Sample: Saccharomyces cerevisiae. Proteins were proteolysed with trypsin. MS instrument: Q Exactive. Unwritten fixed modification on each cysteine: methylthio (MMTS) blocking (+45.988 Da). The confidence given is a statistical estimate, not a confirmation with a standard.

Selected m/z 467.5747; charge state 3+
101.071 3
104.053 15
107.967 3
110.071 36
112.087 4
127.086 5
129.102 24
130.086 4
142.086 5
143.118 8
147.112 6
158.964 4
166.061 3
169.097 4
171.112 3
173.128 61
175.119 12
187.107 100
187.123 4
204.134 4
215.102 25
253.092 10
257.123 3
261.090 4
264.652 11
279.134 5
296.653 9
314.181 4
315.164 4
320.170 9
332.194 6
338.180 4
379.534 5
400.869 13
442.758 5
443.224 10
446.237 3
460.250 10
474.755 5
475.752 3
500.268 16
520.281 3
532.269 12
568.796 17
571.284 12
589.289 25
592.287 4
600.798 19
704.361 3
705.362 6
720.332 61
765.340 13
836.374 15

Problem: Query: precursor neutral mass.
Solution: 1399.702 Da, which is the difference m/z − 1.00728 multiplied by 3.

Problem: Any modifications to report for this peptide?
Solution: Yes - oxidation on M9.

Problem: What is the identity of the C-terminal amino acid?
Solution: That is arginine (R).

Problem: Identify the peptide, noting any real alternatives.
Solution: SIHDKLDNM[Oxidation]RR 98%

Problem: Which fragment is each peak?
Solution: y1 (175.119), y4++ (296.653), y7++ (474.755), y8++ (532.269), y9++ (600.798), y9+++ (400.869), b3 (338.180), y4-CH4SO++ (264.652), y7-CH4SO++ (442.758), y8-CH4SO++ (500.268), y9-CH4SO++ (568.796), b3-H2O (320.170), a2 (173.128), parent-CH4SO+++ (446.237), immonium M (104.053), immonium H (110.071), immonium R-NH3 (112.087)
Likely also present: DVMEQQGK (2+, m/z 467.72): y1 (147.112), y2 (204.134), b2 (215.102), y3 (332.194), y4 (460.250), y5 (589.289), y6 (720.332)